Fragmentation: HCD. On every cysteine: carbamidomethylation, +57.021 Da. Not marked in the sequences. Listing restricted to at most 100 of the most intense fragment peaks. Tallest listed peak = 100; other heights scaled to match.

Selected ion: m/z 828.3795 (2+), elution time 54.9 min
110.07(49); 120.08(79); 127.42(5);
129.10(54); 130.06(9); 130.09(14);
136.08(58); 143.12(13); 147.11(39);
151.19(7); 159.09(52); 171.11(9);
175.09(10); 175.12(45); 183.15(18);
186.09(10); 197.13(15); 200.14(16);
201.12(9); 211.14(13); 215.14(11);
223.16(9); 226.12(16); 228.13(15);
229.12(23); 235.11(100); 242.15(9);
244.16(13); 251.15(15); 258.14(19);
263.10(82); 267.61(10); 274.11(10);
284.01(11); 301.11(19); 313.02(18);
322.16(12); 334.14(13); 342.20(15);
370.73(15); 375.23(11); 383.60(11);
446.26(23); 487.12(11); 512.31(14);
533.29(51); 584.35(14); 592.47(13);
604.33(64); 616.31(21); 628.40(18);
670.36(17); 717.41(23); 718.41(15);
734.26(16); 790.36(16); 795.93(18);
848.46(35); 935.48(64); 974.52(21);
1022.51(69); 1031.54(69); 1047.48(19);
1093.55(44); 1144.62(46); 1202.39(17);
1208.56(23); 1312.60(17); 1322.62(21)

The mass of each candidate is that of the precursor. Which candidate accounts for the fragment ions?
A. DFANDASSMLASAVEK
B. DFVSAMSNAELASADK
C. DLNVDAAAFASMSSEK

A, peptide DFANDASSMLASAVEK. Matching b and y ions: 13 for A, 3 for B and 2 for C.

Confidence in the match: very strong, 99%
Peak labels: {"immonium F": 120.08, "y1-H2O+": 129.10, "y1-NH3+": 130.09, "int(AV-CO)": 143.12, "y1+": 147.11, "int(AV)": 171.11, "int(AN)": 186.09, "int(VE-CO)": 201.12, "int(VE)": 229.12, "a2+": 235.11, "y2-H2O+": 258.14, "b2+": 263.10, "int(AND)": 301.11, "b3+": 334.14, "y3+": 375.23, "y4+": 446.26, "y5+": 533.29, "y6+": 604.33, "y7+": 717.41, "y8+": 848.46, "y9+": 935.48, "y10+": 1022.51, "y11+": 1093.55, "y13+": 1322.62}